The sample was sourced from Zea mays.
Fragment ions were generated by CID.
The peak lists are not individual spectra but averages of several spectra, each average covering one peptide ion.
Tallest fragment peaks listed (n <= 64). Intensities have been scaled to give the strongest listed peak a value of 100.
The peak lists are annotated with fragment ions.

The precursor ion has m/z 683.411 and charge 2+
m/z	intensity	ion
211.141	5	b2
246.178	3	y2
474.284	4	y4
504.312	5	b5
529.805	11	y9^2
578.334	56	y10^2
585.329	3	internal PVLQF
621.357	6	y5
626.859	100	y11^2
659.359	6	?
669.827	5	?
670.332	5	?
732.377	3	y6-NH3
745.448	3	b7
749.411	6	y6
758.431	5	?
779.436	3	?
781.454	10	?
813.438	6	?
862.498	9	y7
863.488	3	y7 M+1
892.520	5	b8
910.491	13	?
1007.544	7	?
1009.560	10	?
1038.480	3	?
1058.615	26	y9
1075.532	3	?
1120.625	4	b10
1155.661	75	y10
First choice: LPPPVLQFVEVK (99%)
Calculated monoisotopic mass: 1364.8068 Da
Order taken from the database: P4-V5, V9-E10, V11-K12